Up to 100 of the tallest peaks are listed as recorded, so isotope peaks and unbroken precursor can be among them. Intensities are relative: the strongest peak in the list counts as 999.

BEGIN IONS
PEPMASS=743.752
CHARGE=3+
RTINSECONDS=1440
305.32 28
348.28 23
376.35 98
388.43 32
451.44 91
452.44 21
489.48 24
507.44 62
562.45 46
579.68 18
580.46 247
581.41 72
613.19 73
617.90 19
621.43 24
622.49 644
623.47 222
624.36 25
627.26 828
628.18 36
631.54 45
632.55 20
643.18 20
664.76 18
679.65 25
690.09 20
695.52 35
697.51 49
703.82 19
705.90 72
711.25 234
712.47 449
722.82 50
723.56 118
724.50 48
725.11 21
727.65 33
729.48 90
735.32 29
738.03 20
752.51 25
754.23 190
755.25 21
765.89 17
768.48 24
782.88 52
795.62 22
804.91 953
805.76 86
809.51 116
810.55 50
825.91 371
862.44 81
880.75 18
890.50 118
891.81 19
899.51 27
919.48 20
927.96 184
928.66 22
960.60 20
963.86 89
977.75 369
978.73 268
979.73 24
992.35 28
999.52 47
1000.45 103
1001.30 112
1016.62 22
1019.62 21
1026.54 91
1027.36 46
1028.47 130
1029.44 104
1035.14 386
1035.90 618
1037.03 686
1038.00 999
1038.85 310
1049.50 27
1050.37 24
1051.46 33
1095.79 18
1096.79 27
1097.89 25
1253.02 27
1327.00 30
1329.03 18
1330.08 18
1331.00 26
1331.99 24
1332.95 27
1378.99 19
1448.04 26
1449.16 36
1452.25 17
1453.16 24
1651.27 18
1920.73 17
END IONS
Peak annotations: 376.35 b1, 451.44 y1, 452.44 y1 13C, 507.44 b2, 562.45 y2-H2O, 580.46 y2, 581.41 y2 13C, 622.49 b3, 623.47 b3 13C, 627.26 b6(2+), 695.52 y3, 711.25 b8(2+), 723.56 b4, 724.50 b4 13C, 752.51 y4, 754.23 y9(2+), 795.62 y10-H2O(2+), 804.91 y10(2+), 809.51 y5, 810.55 y5 13C, 825.91 b11(2+), 862.44 y11(2+), 927.96 y12(2+), 977.75 y7, 978.73 y7 13C
Sequence: [+304.2071]-AMDTPK[+304.2071]PAGGDEK[+304.2071]
Estimated probability: 0.99
Calculated mass: 2228.2293 Da
Explained intensity: 47%
Source protein: Proliferation marker protein Ki-67 (MKI67, P46013)
Taxon: Homo sapiens
Neutral mass: 2228.234 Da

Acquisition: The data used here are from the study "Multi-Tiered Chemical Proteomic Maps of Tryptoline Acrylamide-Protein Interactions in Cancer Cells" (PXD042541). The sample was sourced from Homo sapiens. Recorded for this sample: strain: Ramos; material: cells. The proteins underwent trypsin digestion. The data were collected using CID fragmentation. Low-resolution MS/MS; allow 0.5 m/z on fragment masses.